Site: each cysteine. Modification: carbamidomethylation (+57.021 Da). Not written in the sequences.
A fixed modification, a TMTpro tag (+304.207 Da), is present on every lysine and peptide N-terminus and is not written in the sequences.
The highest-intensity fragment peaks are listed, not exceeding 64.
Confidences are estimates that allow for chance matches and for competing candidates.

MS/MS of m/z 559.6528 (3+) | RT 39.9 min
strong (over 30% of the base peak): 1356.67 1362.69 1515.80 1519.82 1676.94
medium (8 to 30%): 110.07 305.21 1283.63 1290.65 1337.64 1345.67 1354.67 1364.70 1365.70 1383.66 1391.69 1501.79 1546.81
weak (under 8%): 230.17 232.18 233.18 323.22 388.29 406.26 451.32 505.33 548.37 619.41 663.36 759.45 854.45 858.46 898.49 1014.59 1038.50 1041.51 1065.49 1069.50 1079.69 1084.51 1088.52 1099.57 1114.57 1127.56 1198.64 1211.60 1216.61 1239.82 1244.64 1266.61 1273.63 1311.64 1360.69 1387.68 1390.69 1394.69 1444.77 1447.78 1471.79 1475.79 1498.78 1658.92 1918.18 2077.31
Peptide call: not identified

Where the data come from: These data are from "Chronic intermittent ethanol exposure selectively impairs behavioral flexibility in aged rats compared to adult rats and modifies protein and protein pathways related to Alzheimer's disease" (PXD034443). This one is from Rattus norvegicus. Sample details: material: hippocampus; time: aged (70 weeks old at start); tmt mix: ethanol gavage and water gavage rats; fraction: 24. The proteins underwent trypsin digestion. Data were collected on Q Exactive HF.